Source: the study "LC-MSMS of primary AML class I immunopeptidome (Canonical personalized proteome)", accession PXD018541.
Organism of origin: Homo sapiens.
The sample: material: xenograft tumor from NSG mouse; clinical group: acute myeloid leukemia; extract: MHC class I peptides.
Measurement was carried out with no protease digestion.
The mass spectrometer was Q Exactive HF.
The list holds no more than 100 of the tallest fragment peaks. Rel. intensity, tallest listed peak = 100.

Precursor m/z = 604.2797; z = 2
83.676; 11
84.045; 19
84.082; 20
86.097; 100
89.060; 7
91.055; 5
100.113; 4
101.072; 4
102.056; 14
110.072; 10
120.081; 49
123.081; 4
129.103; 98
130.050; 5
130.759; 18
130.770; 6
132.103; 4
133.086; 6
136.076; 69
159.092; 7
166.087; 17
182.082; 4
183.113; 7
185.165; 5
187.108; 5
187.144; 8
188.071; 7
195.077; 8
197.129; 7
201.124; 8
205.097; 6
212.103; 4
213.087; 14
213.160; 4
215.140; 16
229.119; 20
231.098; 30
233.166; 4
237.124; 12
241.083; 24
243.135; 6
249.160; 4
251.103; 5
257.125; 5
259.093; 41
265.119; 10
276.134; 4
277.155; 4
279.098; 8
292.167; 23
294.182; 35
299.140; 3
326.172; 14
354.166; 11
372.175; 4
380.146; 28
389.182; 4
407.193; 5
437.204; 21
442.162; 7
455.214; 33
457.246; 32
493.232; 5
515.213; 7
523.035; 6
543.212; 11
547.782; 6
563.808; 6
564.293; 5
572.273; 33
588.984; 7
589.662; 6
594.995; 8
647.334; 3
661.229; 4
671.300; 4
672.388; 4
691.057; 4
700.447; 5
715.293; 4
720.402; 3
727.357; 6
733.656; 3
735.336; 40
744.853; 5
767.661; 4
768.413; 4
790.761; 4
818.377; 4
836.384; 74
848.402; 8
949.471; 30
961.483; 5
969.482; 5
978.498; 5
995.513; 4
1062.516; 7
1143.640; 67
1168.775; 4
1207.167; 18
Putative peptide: EELTYDYKF, 0.90; or EEITYDYKF, 0.10
The sequence fits with Ile and with Leu.
PTMs: none; Monoisotopic mass: 1206.5445 Da; Matched intensity: 59%; Backbone bonds with an ion: 7 of 8; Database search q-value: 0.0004; Neutral mass: 1206.545 Da
Annotation for the leading candidate:
86.097  L/I immonium
836.384  y6+
136.076  Y immonium
120.081  F immonium
259.093  b2+
735.336  y5+
294.182  y2+
572.273  y4+
455.214  b4-H2O+
457.246  y3+
949.471  y7+
231.098  a2+
380.146  internal TYD
241.083  b2-H2O+
292.167  internal YK
84.082  K-NH3 immonium
84.045  E-H2O immonium
166.087  y1+
215.140  internal LT
102.056  a1+
237.124  internal TY-CO
354.166  b3-H2O+
543.212  internal TYDY
265.119  internal TY
279.098  internal YD
187.144  internal LT-CO
197.129  internal LT-H2O
442.162  internal YDY
243.135  internal EL
493.232  internal LTYD
251.103  internal YD-CO
407.193  internal DYK
818.377  y6-H2O+
372.175  b3+
277.155  y2-NH3+